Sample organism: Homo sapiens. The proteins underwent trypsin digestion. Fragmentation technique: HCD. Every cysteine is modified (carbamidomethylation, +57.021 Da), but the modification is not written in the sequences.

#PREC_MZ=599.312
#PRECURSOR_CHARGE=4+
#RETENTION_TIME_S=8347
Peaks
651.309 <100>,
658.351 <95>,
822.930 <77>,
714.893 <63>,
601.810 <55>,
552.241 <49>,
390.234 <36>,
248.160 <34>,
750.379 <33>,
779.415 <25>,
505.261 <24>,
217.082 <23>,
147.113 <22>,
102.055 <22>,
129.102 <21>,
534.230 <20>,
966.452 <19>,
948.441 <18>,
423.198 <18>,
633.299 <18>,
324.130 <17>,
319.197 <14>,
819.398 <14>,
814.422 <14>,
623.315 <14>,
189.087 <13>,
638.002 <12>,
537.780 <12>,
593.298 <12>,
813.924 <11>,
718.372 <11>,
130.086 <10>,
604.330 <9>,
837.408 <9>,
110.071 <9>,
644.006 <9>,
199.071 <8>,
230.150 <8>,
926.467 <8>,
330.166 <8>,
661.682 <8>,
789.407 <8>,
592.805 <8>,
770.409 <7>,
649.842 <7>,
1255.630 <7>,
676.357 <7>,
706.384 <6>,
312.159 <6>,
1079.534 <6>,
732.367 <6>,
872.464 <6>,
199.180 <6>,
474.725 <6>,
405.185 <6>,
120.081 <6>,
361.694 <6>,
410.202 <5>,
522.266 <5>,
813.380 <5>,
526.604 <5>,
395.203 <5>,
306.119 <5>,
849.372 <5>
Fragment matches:
mz,ion
147.113,y1
248.160,y2
319.197,y3
390.234,y4
505.261,y5
604.330,y6
718.372,y7
789.407,y8
537.780,y10 2+
601.810,y11 2+
658.351,y12 2+
714.893,y13 2+
779.415,y14 2+
822.930,y15 2+
872.464,y16 2+
324.130,b3
423.198,b4
552.241,b5
651.309,b6
750.379,b7
837.408,b8
966.452,b9
1079.534,b10
129.102,y1-H2O
130.086,y1-NH3
230.150,y2-H2O
592.805,y11-H2O 2+
593.298,y11-NH3 2+
649.842,y12-NH3 2+
706.384,y13-NH3 2+
770.409,y14-H2O 2+
813.924,y15-H2O 2+
814.422,y15-NH3 2+
306.119,b3-H2O
405.185,b4-H2O
534.230,b5-H2O
633.299,b6-H2O
732.367,b7-H2O
819.398,b8-H2O
410.202,b8-H2O 2+
948.441,b9-H2O
474.725,b9-H2O 2+
102.055,a1
395.203,a4
623.315,a6
189.087,int. SE-CO
199.071,int. SE-H2O
217.082,int. SE
330.166,int. SEL
110.071,Imm-H
Proposed peptide: EGHVEVVSELLQREANVDAATK
Match confidence: firm, 99%
Could also be: none
PTMs: none; Formula: C101H168N30O37; Theoretical neutral mass: 2393.2187 Da; Matched intensity: 92%; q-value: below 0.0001; From protein: Ankyrin-3 (ANK3, Q12955); Protein positions: 84-105; Species: Homo sapiens; Observed mass: 2393.219 Da; Order taken from the database: E1-H3, R13-E14